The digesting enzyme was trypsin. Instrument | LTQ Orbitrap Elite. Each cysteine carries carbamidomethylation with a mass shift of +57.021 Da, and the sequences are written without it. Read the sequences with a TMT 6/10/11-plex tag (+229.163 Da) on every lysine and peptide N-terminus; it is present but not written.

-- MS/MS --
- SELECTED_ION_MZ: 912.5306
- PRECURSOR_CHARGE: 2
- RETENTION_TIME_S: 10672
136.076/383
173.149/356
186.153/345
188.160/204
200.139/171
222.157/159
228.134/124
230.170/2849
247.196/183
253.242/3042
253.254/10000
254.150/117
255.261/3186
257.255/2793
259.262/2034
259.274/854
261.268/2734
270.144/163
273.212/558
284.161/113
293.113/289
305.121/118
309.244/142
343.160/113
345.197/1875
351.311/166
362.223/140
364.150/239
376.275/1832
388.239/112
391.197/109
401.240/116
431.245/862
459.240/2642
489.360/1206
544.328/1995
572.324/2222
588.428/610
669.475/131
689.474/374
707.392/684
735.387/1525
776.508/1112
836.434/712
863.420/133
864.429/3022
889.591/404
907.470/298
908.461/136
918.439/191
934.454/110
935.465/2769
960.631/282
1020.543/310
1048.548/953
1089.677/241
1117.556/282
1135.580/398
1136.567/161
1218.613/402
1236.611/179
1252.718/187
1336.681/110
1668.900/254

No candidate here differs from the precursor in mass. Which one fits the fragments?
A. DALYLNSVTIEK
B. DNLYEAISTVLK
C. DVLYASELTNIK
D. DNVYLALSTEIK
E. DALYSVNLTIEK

B fits best.

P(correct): 99%
Peaks accounted for:
  864.429 b5
  230.170 tag ion
  935.465 b6
  459.240 b2
  572.324 b3
  544.328 a3
  345.197 b1
  376.275 y1
  735.387 b4
  489.360 y2
  776.508 y5
  1048.548 b7
  431.245 a2
  836.434 a5
  707.392 a4
  588.428 y3
  889.591 y6
  1218.613 b9-H2O
  1135.580 b8
  136.076 Y immonium
  689.474 y4
  907.470 a6
  293.113 YE internal
  960.631 y7
  1089.677 y8
  364.150 YEA internal
  918.439 b6-NH3
  200.139 NL-CO internal
  228.134 NL internal
  401.240 ISTV internal
  391.197 NLY internal